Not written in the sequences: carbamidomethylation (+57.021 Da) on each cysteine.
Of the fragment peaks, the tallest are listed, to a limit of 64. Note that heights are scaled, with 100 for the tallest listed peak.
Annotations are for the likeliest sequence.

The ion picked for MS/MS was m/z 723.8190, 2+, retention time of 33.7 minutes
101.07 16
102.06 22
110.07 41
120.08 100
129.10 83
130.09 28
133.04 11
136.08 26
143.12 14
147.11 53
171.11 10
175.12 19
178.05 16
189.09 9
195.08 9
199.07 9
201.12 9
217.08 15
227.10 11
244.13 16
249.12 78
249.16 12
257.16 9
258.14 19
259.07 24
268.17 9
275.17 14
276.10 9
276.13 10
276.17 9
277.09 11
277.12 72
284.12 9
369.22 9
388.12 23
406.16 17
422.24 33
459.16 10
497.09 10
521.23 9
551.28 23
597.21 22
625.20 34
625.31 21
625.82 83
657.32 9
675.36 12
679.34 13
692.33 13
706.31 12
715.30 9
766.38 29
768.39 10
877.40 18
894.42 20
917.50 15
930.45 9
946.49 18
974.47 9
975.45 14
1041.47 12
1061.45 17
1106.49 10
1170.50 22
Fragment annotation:
| m/z | ion |
|---|---|
| 147.11 | y1 +K |
| 275.17 | y2 +Q |
| 422.24 | y3 +F |
| 551.28 | y4 +E |
| 679.34 | y5 +Q |
| 766.38 | y6 +S |
| 894.42 | y7 +Q |
| 1041.47 | y8 +M[Oxidation] |
| 521.23 | y8^2+ |
| 1170.50 | y9 +E |
| 277.12 | b2 +FE |
| 406.16 | b3 +E |
| 129.10 | y1-H2O |
| 130.09 | y1-NH3 |
| 257.16 | y2-H2O |
| 258.14 | y2-NH3 |
| 877.40 | y7-NH3 |
| 249.12 | a2 |
| 715.30 | prec-NH3^2+ |
| 276.10 | int. M[Oxidation]Q |
| 276.13 | int. FQ |
| 101.07 | immonium Q |
| 102.06 | immonium E |
| 120.08 | immonium F |
Likeliest peptide: FEEM[Oxidation]QSQEFQK [firm]
Modified residues: oxidation on M4; Elemental formula: C62H91N15O23S; Theoretical neutral mass: 1445.6133 Da; Error: +7.0 ppm; Backbone bonds with an ion: 9 of 10; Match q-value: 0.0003

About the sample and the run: Digested with trypsin. Instrument = Q Exactive; fragmentation = HCD.